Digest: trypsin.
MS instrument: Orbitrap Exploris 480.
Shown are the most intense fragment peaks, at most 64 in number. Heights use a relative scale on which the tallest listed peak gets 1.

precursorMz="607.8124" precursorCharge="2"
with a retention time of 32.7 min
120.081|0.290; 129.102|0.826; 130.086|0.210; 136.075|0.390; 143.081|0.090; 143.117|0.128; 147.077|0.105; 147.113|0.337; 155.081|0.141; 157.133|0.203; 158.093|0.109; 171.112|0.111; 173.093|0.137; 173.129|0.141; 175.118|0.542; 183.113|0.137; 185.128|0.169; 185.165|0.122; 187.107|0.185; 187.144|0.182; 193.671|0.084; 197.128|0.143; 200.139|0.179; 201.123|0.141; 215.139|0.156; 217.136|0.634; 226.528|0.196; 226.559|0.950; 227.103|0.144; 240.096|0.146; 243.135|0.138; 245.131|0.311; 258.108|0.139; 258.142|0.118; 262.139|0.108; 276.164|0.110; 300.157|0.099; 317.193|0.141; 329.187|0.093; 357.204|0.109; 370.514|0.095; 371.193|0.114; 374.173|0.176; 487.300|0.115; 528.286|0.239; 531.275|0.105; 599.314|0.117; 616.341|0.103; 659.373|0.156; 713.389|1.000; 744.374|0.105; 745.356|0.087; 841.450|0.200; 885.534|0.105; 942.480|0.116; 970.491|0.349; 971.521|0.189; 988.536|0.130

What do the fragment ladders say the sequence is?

Charge 2+ and m/z 607.8124 put the neutral mass of the precursor at 1213.610 Da.

In the y series, reading runs from the C-terminus and begins at water plus a proton (19.018):
y1 175.118: +156.100 = R
y3 317.193: +142.075 = maybe A + A
y5 487.300: +170.107 = a gap (could be A + V, or G + L/I, in either order)
y6 616.341: +129.041 = E
y7 713.389: +97.048 = P
y8 841.450: +128.061 = Q
y9 970.491: +129.041 = E
Between the last y ion and the whole peptide (MH+): 244.13 = a gap (could be F + P, or L/I + M, in either order)

The b series goes from the N-terminus, and its starting value is a proton (1.007):
b2 245.131: +244.124 = a gap (could be F + P, or L/I + M, in either order)
b3 374.173: +129.042 = E

Partial sequence: <244.124>EQPE<170.107><142.075>R.

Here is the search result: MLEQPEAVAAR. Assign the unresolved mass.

Gap 244.124 -> ML (244.125)
Gap 170.107 -> AV (170.106)
Gap 142.075 -> AA (142.074)
The peptide's calculated mass is 1213.613 Da.

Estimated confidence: 99%
Fragment assignments:
713.389  y7
217.136  a2
175.118  y1
970.491  y9
245.131  b2
841.450  y8
374.173  b3
317.193  y3
599.314  y6-17
487.300  y5
371.193  internal-LEQ
158.093  y1-17
357.204  y7^2
616.341  y6
300.157  y6-17^2